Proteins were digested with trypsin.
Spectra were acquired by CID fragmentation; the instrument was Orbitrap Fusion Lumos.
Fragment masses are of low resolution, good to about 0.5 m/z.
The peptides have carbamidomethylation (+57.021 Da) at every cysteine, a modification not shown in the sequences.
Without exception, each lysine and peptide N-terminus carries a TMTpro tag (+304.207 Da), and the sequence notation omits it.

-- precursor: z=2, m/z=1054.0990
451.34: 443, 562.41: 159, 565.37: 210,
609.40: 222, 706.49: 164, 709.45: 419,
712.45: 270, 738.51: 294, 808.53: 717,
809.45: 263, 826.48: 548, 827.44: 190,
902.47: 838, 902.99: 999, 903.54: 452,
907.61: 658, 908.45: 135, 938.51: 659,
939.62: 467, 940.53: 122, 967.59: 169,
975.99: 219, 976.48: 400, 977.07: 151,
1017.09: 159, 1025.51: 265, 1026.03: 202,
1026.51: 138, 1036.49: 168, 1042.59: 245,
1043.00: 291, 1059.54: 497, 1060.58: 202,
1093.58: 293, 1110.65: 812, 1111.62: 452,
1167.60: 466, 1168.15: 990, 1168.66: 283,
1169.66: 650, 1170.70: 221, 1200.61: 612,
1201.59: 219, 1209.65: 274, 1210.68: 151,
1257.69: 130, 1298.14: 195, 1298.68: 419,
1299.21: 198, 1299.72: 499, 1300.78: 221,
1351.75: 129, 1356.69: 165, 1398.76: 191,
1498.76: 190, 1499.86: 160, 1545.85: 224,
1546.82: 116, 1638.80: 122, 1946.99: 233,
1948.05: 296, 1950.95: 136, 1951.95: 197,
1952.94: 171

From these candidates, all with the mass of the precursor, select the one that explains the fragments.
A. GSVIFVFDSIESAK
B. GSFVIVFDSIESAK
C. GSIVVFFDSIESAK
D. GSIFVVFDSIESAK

Candidate D. Matched fragment ions of the b and y series: 10 for A, 11 for B, 10 for C and 14 for D.

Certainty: almost certain, 99%
Annotated peaks: b_5 808.53, y_6 938.51, b_6 907.61, b_8 1169.66, y_8 1200.61, y_9 1299.72, y_6 M+1 939.62, y_1 451.34, b_4 709.45, y_4 738.51, b_5 M+1 809.45, y_11 1545.85, y_3 609.40, b_8 M+1 1170.70, y_9 M+1 1300.78, y_8 M+1 1201.59, y_10 1398.76, b_11 1498.76, y_7-NH3 or b_7-H2O 1036.49, b_11 M+1 1499.86, b_3 562.41, b_6 M+1 908.45, b_10-H2O 1351.75, b_13-H2O 1638.80, y_11 M+1 1546.82